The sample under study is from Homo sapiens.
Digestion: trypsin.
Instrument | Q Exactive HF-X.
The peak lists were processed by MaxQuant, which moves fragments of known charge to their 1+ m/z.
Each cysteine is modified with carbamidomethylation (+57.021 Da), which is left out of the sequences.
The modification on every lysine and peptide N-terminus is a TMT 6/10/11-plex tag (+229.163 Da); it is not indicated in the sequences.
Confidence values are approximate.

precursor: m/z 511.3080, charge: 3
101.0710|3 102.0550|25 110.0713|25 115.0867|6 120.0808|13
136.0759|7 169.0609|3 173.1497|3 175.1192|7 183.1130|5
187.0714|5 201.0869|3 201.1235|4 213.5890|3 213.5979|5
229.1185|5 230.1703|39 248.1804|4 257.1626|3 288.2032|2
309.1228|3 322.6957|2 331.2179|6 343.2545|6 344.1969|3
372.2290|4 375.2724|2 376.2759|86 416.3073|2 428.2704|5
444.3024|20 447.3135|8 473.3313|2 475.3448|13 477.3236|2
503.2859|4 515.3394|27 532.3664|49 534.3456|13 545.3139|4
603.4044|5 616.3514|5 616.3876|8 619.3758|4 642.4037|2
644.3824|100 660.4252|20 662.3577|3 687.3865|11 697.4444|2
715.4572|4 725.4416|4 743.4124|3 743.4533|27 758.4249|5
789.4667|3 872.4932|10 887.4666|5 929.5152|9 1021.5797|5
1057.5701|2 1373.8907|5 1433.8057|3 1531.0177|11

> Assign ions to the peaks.
ion	m/z
y1 +K	376.28
y2 +V	475.34
y3 +G	532.37
y4 +A	603.40
y5 +G	660.43
y6 +E	789.47
b1 +T	331.22
b2 +I	444.30
b3 +A	515.34
b4 +E	644.38
b5 +V	743.45
b6 +E	872.49
b7 +G	929.52
b9 +AG	1057.57
b5-H2O	725.44
a2	416.31
a4	616.39
a5	715.46
internal EG-H2O	169.06
internal EG	187.07
internal AE	201.09
internal EV-CO	201.12
internal EV	229.12
imm(E)	102.06
tag ion	230.17

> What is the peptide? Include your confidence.
TIAEVEGAGVK [high, 99%]

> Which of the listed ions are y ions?
y1, y2, y3, y4, y5 and y6.

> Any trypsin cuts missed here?
No site was missed.

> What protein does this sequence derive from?
Arrestin domain-containing protein 1 (ARRDC1, Q8N5I2), residues 221 to 231.

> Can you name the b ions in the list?
b1, b2, b3, b4, b5, b6, b7 and b9.